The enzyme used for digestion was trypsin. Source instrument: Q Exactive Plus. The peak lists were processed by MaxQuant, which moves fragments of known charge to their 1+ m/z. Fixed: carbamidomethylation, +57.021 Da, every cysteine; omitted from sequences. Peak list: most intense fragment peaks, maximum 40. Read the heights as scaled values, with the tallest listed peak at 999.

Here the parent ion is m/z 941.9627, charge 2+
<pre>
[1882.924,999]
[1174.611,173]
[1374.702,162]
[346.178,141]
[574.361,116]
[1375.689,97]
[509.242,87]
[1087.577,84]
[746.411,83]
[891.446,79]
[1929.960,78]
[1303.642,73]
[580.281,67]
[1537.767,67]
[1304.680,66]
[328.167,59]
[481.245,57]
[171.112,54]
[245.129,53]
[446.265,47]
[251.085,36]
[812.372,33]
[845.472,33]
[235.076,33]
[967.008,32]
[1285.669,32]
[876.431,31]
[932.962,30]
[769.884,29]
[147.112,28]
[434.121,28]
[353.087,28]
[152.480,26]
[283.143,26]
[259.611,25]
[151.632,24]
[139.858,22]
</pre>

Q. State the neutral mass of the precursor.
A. The value is 1881.911 Da, the product of (m/z − 1.00728) and 2.

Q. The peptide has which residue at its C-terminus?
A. Lysine, symbol K.

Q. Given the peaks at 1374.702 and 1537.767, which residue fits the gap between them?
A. They sit 163.065 apart, and that matches tyrosine (Y) (residue mass 163.063).

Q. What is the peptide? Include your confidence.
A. TPFYAESGGQVGDKGELK
Estimated confidence: 0.99

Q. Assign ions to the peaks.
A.
147.112	y1
446.265	y4
574.361	y5
746.411	y7
845.472	y8
1087.577	y11
1174.611	y12
1303.642	y13
1374.702	y14
1537.767	y15
891.446	y17++
346.178	b3
509.242	b4
580.281	b5
812.372	b16++
328.167	b3-H2O
171.112	a2
481.245	a4
932.962	parent-H2O++
1882.924	parent
245.129	internal PF
1375.689	y14 M+1

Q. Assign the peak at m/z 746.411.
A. m/z: 746.411 | Ion: y7 | Description: the last 7 residues (GDKGELK), charge 1+

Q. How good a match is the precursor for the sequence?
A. We calculate m/z 941.9627, so the error is 0.0 ppm.

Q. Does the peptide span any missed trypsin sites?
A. 1: after K14.